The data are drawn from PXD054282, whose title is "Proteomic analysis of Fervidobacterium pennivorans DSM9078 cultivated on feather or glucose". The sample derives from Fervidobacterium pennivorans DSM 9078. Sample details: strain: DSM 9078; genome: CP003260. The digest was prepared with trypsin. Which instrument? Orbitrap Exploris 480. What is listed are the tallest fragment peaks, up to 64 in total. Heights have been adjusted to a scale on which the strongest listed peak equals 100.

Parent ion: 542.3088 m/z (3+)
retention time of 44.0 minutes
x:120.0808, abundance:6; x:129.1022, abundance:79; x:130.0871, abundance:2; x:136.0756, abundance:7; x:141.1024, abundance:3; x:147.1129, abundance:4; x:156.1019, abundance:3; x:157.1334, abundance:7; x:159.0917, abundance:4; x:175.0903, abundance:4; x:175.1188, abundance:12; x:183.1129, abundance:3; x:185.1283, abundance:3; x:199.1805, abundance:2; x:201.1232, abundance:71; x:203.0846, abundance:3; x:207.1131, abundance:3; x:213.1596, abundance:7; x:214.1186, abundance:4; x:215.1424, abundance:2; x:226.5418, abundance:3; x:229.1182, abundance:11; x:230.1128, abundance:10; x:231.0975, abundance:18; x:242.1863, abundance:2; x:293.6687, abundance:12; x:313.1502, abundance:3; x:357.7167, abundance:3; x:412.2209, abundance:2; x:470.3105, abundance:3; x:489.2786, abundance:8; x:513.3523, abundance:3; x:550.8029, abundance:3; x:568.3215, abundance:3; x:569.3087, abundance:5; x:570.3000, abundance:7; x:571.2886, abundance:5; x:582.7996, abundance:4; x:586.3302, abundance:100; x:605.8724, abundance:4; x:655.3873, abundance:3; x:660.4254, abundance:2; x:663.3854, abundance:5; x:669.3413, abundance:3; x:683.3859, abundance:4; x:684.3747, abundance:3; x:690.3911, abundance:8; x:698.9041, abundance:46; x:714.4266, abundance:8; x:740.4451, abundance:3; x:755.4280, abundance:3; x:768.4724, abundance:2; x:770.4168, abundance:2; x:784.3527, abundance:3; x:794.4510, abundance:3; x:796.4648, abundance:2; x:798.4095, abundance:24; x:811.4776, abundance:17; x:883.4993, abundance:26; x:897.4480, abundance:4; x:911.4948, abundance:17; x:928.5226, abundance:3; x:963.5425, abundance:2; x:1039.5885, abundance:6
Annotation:
586.3302 y5
201.1232 a2
698.9041 y12²⁺
883.4993 a8
798.4095 b7
911.4948 b8
175.1188 y1
293.6687 y5²⁺
229.1182 b2
489.2786 y4
714.4266 y6
690.3911 y12-NH3²⁺
157.1334 internal-IA-CO
1039.5885 b9
569.3087 y5-NH3
571.2886 b5
663.3854 y11²⁺
605.8724 y10²⁺
568.3215 y5-H2O
185.1283 internal-IA
357.7167 y6²⁺
313.1502 internal-PSQ
770.4168 a7
242.1863 internal-IK
412.2209 internal-PSQV
Top candidate: DIADRLNIKPSQVR
Posterior probability: 0.99
PTMs: none | Molecular formula: C69H121N23O22 | Precursor mass error: -0.7 ppm | Explained intensity: 62% | Bonds covered: 9 of 13 | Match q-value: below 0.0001 | From protein: Redox-sensing transcriptional repressor Rex (rex, H9UBS4) | Location: 33-46 | Neutral mass: 1623.905 Da | Peptide ends: one end was not made by the enzyme | Residues whose order the peaks leave open: D1-I2, L6-N7, S11-V13